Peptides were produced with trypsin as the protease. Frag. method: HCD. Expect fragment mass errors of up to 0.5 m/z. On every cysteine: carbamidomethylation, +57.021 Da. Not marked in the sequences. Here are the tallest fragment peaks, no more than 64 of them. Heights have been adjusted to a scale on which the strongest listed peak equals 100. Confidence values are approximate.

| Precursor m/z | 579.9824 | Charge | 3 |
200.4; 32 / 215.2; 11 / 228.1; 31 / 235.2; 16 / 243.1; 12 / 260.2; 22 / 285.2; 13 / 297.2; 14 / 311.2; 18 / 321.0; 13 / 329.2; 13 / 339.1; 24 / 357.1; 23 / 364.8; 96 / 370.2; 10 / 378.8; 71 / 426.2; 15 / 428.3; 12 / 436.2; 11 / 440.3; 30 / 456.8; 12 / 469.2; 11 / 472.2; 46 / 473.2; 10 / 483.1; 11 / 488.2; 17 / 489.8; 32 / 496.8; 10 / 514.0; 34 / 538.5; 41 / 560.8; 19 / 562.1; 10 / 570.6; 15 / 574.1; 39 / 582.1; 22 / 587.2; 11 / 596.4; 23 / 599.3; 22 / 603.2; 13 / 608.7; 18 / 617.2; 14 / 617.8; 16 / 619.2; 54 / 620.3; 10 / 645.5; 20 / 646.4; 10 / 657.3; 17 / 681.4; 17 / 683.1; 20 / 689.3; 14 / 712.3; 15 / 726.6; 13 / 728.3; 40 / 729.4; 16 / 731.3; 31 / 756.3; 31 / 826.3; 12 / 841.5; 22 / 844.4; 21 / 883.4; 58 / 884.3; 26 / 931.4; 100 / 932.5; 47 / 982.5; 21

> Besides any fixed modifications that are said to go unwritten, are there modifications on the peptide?
No, none to report.

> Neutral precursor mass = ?
1736.925 Da; that is (m/z − 1.00728) times 3.

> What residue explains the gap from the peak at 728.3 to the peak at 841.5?
Observed difference: 113.2. Matching residue: leucine or isoleucine (L/I). Residue mass: 113.1.

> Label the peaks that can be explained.
y2 (260.2), y7²⁺ (329.2), b4-NH3 (357.1), y8²⁺ (364.8), b9-H2O²⁺ (440.3), b5-NH3 (488.2), y10²⁺ (489.8), y11²⁺ (538.5), parent-H2O³⁺ (574.1), y12²⁺ (582.1), b13-H2O²⁺ (596.4), y13²⁺ (617.8), y7 (657.3), y14²⁺ (683.1), y15²⁺ (726.6), y8 (728.3), y8 13C (729.4), y9 (841.5)

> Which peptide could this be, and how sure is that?
QGTSMASPHIAGAVAVIK
Certainty: very strong

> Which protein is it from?
Minor extracellular protease Vpr (vpr, P29141), residues 531 to 548.

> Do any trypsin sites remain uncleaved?
No.

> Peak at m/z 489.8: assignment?
m/z 489.8 is y10²⁺: the last 10 residues (HIAGAVAVIK), charge 2+.